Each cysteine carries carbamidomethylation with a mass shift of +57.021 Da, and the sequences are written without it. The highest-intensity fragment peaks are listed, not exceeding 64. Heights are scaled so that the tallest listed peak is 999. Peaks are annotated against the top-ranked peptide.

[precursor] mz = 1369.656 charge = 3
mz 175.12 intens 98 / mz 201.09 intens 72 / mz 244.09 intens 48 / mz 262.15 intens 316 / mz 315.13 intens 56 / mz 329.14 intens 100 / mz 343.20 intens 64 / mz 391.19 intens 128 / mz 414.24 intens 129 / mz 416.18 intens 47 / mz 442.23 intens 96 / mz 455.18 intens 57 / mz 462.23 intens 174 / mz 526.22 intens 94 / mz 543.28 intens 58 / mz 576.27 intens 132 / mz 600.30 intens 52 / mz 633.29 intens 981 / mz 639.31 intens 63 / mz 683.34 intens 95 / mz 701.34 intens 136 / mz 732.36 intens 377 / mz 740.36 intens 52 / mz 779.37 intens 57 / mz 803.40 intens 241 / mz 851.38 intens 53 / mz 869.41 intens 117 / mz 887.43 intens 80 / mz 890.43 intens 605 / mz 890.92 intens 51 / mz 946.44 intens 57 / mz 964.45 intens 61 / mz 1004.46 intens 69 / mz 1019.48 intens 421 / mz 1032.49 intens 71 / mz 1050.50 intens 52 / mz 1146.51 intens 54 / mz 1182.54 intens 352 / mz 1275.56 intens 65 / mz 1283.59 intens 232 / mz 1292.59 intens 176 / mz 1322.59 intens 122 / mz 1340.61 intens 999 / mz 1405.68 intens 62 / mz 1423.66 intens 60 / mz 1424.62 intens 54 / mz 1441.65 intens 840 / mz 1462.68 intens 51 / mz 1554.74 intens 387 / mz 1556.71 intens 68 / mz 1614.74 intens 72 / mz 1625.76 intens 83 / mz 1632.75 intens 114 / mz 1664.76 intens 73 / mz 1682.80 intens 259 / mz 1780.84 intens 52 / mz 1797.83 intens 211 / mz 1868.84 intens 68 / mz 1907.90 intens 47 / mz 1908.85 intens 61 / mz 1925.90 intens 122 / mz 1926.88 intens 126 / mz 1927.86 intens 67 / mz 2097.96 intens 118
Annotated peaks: none made
Sequence: no peptide assigned
Observed mass: 4105.946 Da

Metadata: Source organism: Homo sapiens. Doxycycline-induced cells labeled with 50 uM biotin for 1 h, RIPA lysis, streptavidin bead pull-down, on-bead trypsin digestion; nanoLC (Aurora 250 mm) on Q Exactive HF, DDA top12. Conditions of this sample: material: cells; extract: streptavidin pull-down of biotinylated proteins. Proteins were cut into peptides with trypsin. What were the spectra measured on? Q Exactive HF. MS2 resolution: low (0.5 m/z tolerance).